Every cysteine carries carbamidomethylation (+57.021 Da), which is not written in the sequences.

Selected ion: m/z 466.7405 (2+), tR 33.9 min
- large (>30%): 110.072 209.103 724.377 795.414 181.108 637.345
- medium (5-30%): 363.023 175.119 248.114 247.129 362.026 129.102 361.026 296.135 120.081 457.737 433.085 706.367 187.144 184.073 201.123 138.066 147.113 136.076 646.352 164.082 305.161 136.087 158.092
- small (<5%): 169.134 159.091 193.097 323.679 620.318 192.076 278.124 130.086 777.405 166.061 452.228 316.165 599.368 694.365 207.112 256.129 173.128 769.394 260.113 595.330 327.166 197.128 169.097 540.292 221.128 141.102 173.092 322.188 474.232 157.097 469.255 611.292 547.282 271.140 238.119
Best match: HASPAFFR
ID confidence: firm
Formula: C44H61N13O10
Explained intensity: 70%
Bonds covered: 7 of 7
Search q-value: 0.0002
Taxon: Phaffia rhodozyma
Neutral mass: 931.466 Da
Residues whose order the peaks leave open: none
Fragment annotation:
175.119 → y1
322.188 → y2
469.255 → y3
540.292 → y4
637.345 → y5
724.377 → y6
795.414 → y7
209.103 → b2
296.135 → b3
611.292 → b6
158.092 → y1-NH3
305.161 → y2-NH3
452.228 → y3-NH3
620.318 → y5-NH3
706.367 → y6-H2O
777.405 → y7-H2O
278.124 → b3-H2O
181.108 → a2
457.737 → prec-H2O++
141.102 → int. PA-CO
169.097 → int. PA
238.119 → int. ASP-H2O
256.129 → int. ASP
316.165 → int. PAF
327.166 → int. ASPA
110.072 → immonium H
120.081 → immonium F

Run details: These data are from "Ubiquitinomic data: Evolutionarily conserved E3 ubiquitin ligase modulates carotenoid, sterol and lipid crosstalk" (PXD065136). Sample origin: Phaffia rhodozyma. Conditions of this sample: strain: CBS 6938; material: cells; time: 12 h culture; extract: K-ε-GG ubiquitin remnant peptide enrichment. Protein digestion was performed with trypsin. The instrument was Q Exactive HF-X, and the fragmentation method was HCD.